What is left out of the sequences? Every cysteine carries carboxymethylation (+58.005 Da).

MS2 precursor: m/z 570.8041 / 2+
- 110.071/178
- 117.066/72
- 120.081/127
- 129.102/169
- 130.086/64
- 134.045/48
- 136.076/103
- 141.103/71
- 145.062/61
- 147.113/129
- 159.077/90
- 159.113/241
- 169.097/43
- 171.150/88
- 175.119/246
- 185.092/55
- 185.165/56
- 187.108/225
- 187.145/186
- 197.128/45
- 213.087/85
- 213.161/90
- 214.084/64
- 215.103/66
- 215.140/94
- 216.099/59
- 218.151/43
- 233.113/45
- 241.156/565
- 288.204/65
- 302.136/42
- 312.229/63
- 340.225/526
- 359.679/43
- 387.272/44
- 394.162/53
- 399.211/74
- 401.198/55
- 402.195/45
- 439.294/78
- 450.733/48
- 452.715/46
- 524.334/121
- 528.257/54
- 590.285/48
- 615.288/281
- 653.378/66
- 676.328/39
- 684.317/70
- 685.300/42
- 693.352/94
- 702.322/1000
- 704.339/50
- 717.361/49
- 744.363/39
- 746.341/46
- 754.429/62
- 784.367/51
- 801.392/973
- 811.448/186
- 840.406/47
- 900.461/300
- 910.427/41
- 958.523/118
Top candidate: [Formyl]-VIVVSSESHR
Confidence: 0.90
Alternative assignments: none
Modified residues: formylation on the N-terminus | Formula: C48H81N15O17 | Precursor mass error: +0.1 ppm | Bonds covered: 7 of 9 | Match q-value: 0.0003 | Protein: WW domain-containing oxidoreductase (WWOX, Q9NZC7) | Species: Homo sapiens | Neutral mass: 1139.594 Da
Interpreted peaks: imm H 110.071 | int. VS-CO 159.113 | int. VS-H2O 169.097 | y1 175.119 | int. VS 187.108 | a2 213.161 | b2 241.156 | a3 312.229 | b3 340.225 | y3 399.211 | y7^2 401.198 | b4 439.294 | y8^2 450.733 | y4 528.257 | y5 615.288 | y6-H2O 684.317 | y6-NH3 685.300 | y6 702.322 | y7-NH3 784.367 | y7 801.392 | y8 900.461

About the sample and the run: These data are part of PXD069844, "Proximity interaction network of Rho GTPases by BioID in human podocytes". The sample was sourced from Homo sapiens. Conditions of this sample: material: immortalized podocytes, streptavidin pulldown; treatment: BioID bait Rac1; genotype: wild type. Enzyme used for proteolysis: trypsin. Source instrument: Orbitrap Fusion.